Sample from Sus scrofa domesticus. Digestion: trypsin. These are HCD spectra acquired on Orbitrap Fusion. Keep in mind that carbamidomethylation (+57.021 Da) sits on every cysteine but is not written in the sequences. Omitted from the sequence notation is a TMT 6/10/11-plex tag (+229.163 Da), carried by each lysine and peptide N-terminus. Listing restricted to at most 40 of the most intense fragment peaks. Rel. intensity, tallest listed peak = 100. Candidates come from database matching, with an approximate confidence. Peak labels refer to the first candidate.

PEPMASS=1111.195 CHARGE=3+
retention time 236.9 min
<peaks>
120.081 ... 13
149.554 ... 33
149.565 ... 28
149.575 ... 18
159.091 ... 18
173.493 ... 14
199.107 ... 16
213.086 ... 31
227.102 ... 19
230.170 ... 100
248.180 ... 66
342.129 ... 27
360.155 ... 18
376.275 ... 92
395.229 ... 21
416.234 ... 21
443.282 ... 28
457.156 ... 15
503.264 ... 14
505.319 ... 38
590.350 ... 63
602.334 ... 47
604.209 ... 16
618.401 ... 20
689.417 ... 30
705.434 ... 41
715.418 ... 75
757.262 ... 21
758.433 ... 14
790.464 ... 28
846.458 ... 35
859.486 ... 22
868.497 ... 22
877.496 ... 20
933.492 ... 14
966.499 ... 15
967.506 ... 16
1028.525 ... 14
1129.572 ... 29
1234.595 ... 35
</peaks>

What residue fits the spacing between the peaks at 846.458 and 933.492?
With a residue mass of 87.032, serine (S) matches the gap of 87.034.

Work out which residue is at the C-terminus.
K = lysine.

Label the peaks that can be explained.
159.09 is immonium W | 199.11 is int PE-CO | 227.10 is int PE | 230.17 is cleaved tag | 342.13 is int PED | 376.28 is y1 | 416.23 is b2 | 457.16 is int PEDD | 503.26 is b3 | 505.32 is y2 | 602.33 is b4 | 618.40 is y3 | 705.43 is y4 | 715.42 is b5 | 846.46 is b6 | 868.50 is y5 | 933.49 is b7 | 1028.53 is y6 | 1129.57 is y7 | 1234.60 is b9

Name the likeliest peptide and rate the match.
ADSVIMSWDVPEDDGGGEITCYSIEK
Assignment confidence: 99%

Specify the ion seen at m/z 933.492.
The ion at m/z 933.492 is b7, corresponding to the first 7 residues (ADSVIMS), charge 1+.

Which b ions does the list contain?
b2, b3, b4, b5, b6, b7 and b9.